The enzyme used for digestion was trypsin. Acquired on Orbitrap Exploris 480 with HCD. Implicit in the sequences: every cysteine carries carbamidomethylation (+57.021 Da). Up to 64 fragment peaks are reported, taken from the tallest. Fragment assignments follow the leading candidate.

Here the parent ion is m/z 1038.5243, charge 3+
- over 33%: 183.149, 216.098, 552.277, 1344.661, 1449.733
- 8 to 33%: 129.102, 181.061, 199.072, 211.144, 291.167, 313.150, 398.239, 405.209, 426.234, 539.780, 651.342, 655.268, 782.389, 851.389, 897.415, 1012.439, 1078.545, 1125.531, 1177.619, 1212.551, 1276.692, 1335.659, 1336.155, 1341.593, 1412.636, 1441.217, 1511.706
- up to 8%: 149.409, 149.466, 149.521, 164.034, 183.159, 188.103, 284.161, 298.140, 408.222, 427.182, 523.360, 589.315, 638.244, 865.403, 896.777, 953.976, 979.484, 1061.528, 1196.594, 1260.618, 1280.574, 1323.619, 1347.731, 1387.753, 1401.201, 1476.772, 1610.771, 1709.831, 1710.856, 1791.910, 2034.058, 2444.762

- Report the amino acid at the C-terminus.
  The residue is lysine (K).

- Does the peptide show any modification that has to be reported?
  No reportable modification.

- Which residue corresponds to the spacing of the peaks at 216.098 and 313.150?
  Here the gap is 97.052, a match for proline (P) with its residue mass of 97.053.

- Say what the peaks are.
  291.167 y3; 405.209 y4; 552.277 y5; 651.342 y6; 782.389 y7; 897.415 y8; 1012.439 y9; 1125.531 y10; 1212.551 y11; 1341.593 y12; 1412.636 y13; 1511.706 y14; 1610.771 y15; 1709.831 y16; 2034.058 y19; 1260.618 y23^2; 1344.661 y25^2; 1401.201 y26^2; 1449.733 y27^2; 216.098 b2; 313.150 b3; 426.234 b4; 129.102 y1-H2O; 1335.659 y25-H2O^2; 1336.155 y25-NH3^2; 1441.217 y27-NH3^2; 199.072 b2-NH3; 408.222 b4-H2O; 188.103 a2; 398.239 a4; 183.149 internal PI-CO; 211.144 internal PI; 298.140 internal PAE; 523.360 internal PVKVV; 655.268 internal PAENNE

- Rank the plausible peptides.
  SQPIPAENNEPVKVVVAESLDDMVFNSGK [near certain]

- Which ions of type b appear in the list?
  b2, b3 and b4.

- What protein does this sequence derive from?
  Protein disulfide-isomerase (DARMORV10_C06P51610.1, A0A816QXG9, Brassica napus), residues 365 to 393; the same sequence is also encoded elsewhere (other genes: 1).

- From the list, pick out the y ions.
  y3, y4, y5, y6, y7, y8, y9, y10, y11, y12, y13, y14, y15, y16, y19, y23, y25, y26 and y27.